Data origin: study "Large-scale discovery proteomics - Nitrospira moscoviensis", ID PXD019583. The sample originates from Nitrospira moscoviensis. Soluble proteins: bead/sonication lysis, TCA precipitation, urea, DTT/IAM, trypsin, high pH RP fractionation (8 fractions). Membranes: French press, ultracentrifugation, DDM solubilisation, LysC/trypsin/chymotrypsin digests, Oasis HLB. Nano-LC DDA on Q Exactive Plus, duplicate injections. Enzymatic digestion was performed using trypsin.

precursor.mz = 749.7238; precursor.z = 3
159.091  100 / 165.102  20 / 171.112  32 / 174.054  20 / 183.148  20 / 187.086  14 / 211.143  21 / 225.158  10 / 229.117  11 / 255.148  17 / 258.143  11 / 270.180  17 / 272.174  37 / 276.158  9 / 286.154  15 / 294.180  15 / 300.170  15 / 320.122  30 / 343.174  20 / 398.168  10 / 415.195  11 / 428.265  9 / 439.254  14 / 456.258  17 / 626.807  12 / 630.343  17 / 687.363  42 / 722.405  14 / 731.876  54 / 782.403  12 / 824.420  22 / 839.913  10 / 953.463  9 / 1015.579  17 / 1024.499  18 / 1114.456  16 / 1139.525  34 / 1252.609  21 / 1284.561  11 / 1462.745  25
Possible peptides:
* IGVWLDTPLLDAEHGPGTVEK	0.99
Elemental formula: C102H159N25O32
Theoretical neutral mass: 2246.1583 Da
Error: -3.9 ppm
Bond coverage: 13 of 20
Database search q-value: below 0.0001
From protein: Succinate dehydrogenase/fumarate reductase, flavoprotein subunit (sdhA or nadB, A0A0K2G833)
Location: 378-398
Protein's organism: Nitrospira moscoviensis
Identified fragments: 159.091 Imm-W, 171.112 b2, 183.148 int(PL-CO), 211.143 int(PL), 229.117 int(LD), 258.143 y2-H2O, 270.180 b3, 272.174 int(WL-CO), 286.154 int(VW), 300.170 int(WL), 343.174 int(GVW), 415.195 int(WLD), 428.265 a4, 439.254 int(PLLD), 456.258 b4, 626.807 y12^2, 630.343 y6, 687.363 y7, 731.876 y14^2, 782.403 y15^2, 824.420 y8, 839.913 y16^2, 953.463 y9, 1024.499 y10, 1139.525 y11, 1252.609 y12, 1462.745 y14